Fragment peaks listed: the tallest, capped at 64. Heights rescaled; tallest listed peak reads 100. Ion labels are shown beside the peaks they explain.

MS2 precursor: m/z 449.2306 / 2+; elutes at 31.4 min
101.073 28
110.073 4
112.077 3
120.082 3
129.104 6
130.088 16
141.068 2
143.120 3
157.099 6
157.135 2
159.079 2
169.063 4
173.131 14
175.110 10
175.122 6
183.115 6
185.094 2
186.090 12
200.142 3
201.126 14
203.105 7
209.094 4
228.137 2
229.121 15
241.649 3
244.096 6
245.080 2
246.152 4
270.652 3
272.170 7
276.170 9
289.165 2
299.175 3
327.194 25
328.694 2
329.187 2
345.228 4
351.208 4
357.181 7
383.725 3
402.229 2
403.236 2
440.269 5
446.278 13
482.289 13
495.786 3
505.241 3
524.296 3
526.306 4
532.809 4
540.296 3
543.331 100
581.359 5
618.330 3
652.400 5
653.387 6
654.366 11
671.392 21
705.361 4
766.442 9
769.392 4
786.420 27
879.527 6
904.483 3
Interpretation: unassigned
Precursor neutral mass: 896.447 Da

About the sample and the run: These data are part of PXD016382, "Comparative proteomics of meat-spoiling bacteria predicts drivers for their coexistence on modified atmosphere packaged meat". The sample: material: bacterial cells; medium: meat simulation medium; time: exponential growth phase. The protease used was trypsin. Spectra were acquired by HCD fragmentation; the instrument was Q Exactive HF-X.